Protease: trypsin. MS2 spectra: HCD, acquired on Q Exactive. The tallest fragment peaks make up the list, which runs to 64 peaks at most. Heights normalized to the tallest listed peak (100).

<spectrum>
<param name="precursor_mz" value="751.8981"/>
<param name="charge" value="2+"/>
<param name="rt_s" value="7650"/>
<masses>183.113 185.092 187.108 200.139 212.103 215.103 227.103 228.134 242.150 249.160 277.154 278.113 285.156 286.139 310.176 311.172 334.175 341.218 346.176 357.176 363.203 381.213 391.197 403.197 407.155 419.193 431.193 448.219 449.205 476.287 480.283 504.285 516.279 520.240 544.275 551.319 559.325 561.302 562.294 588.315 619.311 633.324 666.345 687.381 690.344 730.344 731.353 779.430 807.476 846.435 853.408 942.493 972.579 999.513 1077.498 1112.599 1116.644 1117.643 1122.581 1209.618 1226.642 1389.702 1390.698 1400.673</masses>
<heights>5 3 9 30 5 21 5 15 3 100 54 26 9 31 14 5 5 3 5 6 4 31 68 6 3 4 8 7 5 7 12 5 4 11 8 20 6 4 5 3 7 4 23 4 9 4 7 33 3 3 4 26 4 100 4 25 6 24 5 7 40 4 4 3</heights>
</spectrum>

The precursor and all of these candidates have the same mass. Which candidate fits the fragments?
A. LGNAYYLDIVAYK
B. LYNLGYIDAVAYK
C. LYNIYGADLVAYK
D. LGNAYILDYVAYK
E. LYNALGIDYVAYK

B.

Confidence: secure
Matched peaks: internal NL-CO = 200.139 | internal NL = 228.134 | internal AVA = 242.150 | a2+ = 249.160 | b2+ = 277.154 | internal YN = 278.113 | internal NLG = 285.156 | internal DAV = 286.139 | y2+ = 310.176 | internal LGY = 334.175 | internal DAVA = 357.176 | a3+ = 363.203 | y3+ = 381.213 | b3+ = 391.197 | internal YNLG = 448.219 | internal GYID = 449.205 | a4+ = 476.287 | y4+ = 480.283 | b4+ = 504.285 | b5-NH3+ = 544.275 | y5+ = 551.319 | b5+ = 561.302 | y6+ = 666.345 | y7+ = 779.430 | y8+ = 942.493 | y9+ = 999.513 | y10+ = 1112.599 | b10+ = 1122.581 | y11-NH3+ = 1209.618 | y11+ = 1226.642 | y12+ = 1389.702 | y12+ M+1 = 1390.698